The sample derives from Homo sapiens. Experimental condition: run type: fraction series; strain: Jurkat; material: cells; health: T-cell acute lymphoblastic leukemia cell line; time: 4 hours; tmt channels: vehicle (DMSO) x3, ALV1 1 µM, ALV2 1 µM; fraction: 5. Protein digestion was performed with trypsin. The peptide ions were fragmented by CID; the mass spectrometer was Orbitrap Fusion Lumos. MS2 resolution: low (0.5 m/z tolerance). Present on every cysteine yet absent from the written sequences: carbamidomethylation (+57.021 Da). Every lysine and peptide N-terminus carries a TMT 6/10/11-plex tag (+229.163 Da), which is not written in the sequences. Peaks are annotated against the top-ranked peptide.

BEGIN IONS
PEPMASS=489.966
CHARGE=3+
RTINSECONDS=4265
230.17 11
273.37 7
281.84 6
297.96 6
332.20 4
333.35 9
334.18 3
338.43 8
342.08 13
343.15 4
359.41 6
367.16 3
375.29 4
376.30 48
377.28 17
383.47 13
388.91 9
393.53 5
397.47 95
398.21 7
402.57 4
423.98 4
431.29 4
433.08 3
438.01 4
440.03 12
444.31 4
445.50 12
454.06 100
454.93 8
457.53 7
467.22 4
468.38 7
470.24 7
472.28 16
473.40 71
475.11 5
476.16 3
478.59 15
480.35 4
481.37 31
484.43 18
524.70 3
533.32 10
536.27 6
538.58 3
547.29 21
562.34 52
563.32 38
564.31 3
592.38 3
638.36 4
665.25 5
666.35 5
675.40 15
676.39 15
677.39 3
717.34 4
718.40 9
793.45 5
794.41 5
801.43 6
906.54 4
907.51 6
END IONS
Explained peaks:
333.35: b4++
338.43: y3++
367.16: b1
376.30: y1
377.28: y1 iso1
397.47: b5++
454.06: b6++
480.35: b2
547.29: b7++
562.34: y2
665.25: b4
675.40: y3
793.45: b5
906.54: b6
Ranking:
1. HLNAQLWK (0.99)
Explained intensity: 46% | Cleavages seen: 6 of 7 | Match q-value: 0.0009 | Taxon: Homo sapiens | Order not shown by the fragments: N3-A4